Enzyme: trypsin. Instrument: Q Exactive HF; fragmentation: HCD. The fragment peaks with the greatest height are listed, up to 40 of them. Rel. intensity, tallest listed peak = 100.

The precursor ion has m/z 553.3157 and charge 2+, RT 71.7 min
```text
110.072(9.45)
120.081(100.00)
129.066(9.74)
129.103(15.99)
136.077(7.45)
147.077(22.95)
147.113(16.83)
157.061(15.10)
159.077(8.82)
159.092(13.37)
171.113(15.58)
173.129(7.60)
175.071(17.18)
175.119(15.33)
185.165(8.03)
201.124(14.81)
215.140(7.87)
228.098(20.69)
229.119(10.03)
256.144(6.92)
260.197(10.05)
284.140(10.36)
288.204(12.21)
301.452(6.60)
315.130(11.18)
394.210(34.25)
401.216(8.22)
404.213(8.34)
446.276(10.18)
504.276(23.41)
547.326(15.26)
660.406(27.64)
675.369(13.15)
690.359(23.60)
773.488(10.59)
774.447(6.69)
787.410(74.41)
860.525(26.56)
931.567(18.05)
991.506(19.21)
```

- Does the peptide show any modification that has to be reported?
  No, nothing to report.

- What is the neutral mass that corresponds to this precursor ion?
  1104.617 Da, which is the difference m/z − 1.00728 multiplied by 2.

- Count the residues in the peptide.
  Residues: 10.

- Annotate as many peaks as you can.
  y1 +K 147.11
y2 +L 260.20
y3 +W 446.28
y4 +T 547.33
y5 +L 660.41
y6 +I 773.49
y7 +S 860.53
y8 +A 931.57
b2 +SS 175.07
y1-H2O 129.10
b2-H2O 157.06
b3-H2O 228.10
b4-H2O 315.13
a2 147.08
internal LTW 401.22
imm. W 159.09

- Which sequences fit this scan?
  SSASILTWLK
Match probability: 0.99